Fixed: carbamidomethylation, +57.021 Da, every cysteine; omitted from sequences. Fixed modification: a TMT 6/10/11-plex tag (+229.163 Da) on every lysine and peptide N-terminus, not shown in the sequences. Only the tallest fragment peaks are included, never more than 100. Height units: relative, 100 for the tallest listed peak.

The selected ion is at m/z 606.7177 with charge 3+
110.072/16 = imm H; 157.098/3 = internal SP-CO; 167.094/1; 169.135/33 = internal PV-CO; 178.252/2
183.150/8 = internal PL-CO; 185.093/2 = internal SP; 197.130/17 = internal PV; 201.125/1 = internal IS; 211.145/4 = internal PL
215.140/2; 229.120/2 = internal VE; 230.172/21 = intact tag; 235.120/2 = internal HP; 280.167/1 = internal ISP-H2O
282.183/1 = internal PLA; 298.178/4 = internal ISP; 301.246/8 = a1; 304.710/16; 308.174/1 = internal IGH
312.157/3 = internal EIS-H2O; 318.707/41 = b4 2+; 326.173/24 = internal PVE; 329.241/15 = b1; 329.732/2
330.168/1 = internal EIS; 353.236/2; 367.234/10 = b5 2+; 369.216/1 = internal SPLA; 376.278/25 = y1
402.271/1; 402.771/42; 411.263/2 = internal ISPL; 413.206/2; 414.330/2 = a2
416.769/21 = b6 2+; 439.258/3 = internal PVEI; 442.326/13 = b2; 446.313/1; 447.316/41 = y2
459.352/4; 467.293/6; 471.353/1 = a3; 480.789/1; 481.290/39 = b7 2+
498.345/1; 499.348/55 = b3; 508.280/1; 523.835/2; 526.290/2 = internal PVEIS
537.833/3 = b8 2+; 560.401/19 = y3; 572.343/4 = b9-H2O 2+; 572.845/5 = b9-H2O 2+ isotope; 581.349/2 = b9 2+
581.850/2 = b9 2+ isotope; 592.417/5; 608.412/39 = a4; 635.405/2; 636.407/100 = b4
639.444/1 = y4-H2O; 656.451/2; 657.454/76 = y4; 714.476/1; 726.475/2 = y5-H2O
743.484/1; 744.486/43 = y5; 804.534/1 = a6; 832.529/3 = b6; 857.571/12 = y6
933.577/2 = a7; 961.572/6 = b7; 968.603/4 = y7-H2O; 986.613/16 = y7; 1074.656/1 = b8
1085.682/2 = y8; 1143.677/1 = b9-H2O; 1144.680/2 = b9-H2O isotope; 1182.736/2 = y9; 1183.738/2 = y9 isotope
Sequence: VIGHPVEISPLAK (99%)
Modifications: only the fixed ones | Formula: C79[13C]8H146N18[15N]2O21 | Monoisotopic mass: 1817.1181 Da | Precursor mass error: +7.3 ppm | Matched intensity: 89% | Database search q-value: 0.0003 | Cleavage: one end was not made by the enzyme

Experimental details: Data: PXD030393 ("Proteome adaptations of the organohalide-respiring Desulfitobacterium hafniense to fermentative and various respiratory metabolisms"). The origin of the sample is Desulfitobacterium hafniense DCB-2. Experimental condition: strain: DCB-2; material: cells; extract: OFF-Gel peptide fraction; fraction: 09. Digestion: trypsin. Acquisition details: instrument Orbitrap Fusion Lumos, fragmentation HCD.